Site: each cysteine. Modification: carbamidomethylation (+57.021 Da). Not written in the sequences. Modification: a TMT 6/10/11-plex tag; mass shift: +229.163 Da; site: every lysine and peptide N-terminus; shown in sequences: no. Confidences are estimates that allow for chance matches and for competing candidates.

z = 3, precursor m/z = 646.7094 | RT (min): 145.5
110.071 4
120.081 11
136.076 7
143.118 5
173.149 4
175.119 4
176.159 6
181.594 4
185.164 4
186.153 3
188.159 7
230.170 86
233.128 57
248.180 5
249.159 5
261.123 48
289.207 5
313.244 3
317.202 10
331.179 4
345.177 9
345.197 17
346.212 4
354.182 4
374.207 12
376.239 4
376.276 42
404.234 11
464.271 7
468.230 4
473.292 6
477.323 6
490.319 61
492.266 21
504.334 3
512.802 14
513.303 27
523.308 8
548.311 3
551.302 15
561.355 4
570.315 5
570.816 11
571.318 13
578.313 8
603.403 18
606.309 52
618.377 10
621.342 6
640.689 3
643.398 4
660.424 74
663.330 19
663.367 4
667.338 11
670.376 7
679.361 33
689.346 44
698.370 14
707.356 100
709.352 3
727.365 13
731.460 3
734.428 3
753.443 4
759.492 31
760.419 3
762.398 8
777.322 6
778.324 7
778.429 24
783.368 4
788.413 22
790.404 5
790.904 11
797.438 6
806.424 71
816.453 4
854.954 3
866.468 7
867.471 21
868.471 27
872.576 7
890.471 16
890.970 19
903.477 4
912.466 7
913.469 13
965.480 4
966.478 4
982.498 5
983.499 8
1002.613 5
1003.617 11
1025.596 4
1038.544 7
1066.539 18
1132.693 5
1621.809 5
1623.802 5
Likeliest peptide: DFNTVPYIVGINK
How sure: near certain
Modified residues: only the fixed ones; Precursor mass error: +1.8 ppm; Explained intensity: 63%; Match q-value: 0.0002; Observed mass: 1937.106 Da; Residues whose order the peaks leave open: none
What each peak is: y1 +K 376.28, y2 +N 490.32, y3 +I 603.40, y4 +G 660.42, y5 +V 759.49, y6 +I 872.58, y8 +PY 1132.69, b1 +D 345.20, b2 +F 492.27, b3 +N 606.31, b4 +T 707.36, b5 +V 806.42, b6 +P 903.48, b7 +Y 1066.54, y2-NH3 473.29, y4-NH3 643.40, b4-H2O 689.35, b5-H2O 788.41, a1 317.20, a2 464.27, a3 578.31, a4 679.36, a5 778.43, a7 1038.54, PY-CO internal 233.13, PY internal 261.12, PYI internal 374.21, F immonium 120.08, Y immonium 136.08, cleaved tag 230.17

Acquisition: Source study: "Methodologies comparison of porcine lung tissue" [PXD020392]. Sample species: Sus scrofa domesticus. Proteins were proteolysed with trypsin. Setup: Orbitrap Fusion Lumos, HCD.